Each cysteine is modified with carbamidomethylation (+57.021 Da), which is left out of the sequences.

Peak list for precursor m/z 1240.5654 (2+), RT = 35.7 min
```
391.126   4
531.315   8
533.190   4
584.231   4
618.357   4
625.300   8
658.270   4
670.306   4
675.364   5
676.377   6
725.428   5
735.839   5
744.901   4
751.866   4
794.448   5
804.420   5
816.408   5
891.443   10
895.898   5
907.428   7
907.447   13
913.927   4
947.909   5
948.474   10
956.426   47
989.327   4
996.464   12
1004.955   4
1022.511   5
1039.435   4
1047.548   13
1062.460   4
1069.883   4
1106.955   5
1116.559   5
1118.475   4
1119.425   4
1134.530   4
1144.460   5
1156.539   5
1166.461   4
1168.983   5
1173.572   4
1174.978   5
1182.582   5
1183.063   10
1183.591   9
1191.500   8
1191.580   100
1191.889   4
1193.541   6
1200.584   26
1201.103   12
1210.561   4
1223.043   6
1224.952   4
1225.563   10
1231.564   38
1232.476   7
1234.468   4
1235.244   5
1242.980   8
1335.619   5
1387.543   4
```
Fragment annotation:
531.315,y5
618.357,y6 +S
804.420,y8 +EG
891.443,y9 +S
948.474,y10 +G
1047.548,y11 +V
956.426,y19++
1062.460,y21++ +PD
996.464,b11
1116.559,y12-H3PO4
907.447,y19-H3PO4++
947.909,y19-NH3++
1004.955,y20-H2O++
625.300,b13-NH3++
1335.619,b14-H3PO4
1191.580,precursor-H3PO4++
1231.564,precursor-H2O++
Possible sequences:
1) VGLSPDSPAGDRNS(+79.97)VGSEGSVGSIR, 90%
Modified residues: phosphorylation on S14
Molecular formula: C97H163N32O42P
Mass error: -7.2 ppm
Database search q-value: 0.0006
Protein: Caskin-2 (CASKIN2, Q8WXE0)
Taxon: Homo sapiens
Observed mass: 2479.116 Da
Stretches of unproven order: V1-S4, P5-D6, S7-D11, R12-S14, E18-G19, V21-R25

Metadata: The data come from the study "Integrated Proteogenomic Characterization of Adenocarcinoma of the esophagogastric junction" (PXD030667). The sample analysed here came from Homo sapiens. Proteins were digested with trypsin. What were the spectra measured on? autoflex.